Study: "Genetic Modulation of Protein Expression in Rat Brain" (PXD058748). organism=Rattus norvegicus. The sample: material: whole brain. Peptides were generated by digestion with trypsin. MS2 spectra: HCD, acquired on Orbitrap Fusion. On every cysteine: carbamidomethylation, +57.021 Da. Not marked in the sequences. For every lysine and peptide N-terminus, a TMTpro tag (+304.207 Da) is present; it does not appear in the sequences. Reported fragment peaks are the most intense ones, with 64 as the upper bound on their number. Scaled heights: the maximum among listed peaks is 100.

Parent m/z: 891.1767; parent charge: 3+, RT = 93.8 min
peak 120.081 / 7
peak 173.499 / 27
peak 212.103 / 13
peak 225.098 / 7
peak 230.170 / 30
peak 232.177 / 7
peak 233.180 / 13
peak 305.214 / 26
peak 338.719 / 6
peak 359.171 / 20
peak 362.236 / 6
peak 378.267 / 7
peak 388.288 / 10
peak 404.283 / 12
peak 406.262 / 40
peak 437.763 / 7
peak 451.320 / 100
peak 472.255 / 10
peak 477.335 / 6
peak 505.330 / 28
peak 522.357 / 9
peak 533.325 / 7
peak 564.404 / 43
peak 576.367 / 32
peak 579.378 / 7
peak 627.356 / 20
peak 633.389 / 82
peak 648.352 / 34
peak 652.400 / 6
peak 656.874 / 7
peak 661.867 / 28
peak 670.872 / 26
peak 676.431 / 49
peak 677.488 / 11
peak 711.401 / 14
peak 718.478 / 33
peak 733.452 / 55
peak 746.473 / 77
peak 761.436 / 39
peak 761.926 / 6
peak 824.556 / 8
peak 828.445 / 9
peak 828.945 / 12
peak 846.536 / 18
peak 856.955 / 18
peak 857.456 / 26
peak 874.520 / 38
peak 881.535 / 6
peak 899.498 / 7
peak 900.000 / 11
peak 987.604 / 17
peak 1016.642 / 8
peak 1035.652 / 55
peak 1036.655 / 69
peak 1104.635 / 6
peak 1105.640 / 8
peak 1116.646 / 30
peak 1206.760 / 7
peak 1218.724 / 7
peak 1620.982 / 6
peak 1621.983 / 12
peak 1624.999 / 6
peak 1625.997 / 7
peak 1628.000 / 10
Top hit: VEDIILEHSVTDGLLGPGAK 0.99
PTMs: only the fixed ones | Formula: C107[13C]14H201N25[15N]4O37 | Calculated mass: 2670.5089 Da | Explained intensity: 50% | Cleavages seen: 17 of 19 | Stretches of unproven order: V10-D12
Assignments: y1 at 451.32, y2 at 522.36, y3 at 579.38, y4 at 676.43, y4++ at 338.72, y5 at 733.45, y6 at 846.54, y8 at 1016.64, y15++ at 899.50, b1 at 404.28, b2 at 533.33, b3 at 648.35, b4 at 761.44, b5 at 874.52, b6 at 987.60, b7 at 1116.65, b8++ at 627.36, b9++ at 670.87, b12++ at 828.45, b13++ at 856.96, b9-H2O++ at 661.87, b10-H2O++ at 711.40, b11-H2O++ at 761.93, a2 at 505.33, GPG internal at 212.10, HS internal at 225.10, intact tag at 305.21, b12++ isotope at 828.95, b13++ isotope at 857.46, y15++ isotope at 900.00
Further peaks fit a co-eluting peptide: TVAGIPNFILK, charge 2, m/z 891.06; its peaks: y2 at 564.40, b3 at 576.37, b4 at 633.39, y3 at 677.49, b5 at 746.47, y4 at 824.56, y6 at 1035.65, b8 at 1104.64